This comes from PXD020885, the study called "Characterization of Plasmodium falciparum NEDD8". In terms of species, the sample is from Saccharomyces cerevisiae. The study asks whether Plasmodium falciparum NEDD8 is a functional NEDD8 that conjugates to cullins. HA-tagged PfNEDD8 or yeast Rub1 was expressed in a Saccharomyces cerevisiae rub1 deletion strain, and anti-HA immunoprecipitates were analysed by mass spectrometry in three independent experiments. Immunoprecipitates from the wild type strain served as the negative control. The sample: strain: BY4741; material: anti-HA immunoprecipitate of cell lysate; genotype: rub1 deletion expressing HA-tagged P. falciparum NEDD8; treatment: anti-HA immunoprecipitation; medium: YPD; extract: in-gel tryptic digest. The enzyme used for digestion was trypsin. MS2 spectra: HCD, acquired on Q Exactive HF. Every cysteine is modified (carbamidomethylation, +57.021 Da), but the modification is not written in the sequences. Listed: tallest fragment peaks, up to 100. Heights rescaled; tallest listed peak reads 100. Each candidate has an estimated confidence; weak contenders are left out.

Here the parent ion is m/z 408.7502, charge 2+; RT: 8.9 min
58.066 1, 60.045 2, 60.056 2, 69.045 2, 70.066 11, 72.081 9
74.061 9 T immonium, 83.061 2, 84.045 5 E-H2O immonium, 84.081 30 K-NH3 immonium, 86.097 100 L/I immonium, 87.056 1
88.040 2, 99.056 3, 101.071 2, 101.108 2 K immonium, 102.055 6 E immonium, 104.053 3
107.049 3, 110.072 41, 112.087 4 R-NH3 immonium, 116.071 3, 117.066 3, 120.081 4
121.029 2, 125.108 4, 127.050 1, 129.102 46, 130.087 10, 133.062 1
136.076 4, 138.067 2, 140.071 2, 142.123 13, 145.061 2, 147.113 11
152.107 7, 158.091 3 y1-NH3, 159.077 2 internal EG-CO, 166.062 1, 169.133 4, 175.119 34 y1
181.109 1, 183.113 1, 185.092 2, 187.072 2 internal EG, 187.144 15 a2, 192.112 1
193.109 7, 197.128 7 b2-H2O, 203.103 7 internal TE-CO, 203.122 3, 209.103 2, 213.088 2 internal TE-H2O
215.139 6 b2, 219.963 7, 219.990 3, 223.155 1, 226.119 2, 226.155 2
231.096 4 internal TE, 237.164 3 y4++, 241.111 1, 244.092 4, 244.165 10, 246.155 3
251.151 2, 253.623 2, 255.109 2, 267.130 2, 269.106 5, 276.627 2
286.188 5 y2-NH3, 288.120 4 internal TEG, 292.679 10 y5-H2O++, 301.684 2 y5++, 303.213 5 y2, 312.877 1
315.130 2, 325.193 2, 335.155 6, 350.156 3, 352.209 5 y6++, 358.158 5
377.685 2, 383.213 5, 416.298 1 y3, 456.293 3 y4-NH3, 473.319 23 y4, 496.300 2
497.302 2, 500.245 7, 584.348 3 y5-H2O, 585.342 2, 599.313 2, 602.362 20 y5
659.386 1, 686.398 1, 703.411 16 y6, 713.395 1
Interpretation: LTEGLKR [0.99]
PTMs: none; Theoretical neutral mass: 815.4865 Da; Intensity explained: 52%; Bond coverage: 6 of 6; Source protein: Aromatic/aminoadipate aminotransferase 1 (ARO8, P53090); Species: Saccharomyces cerevisiae; Order not fixed by the main ion series: none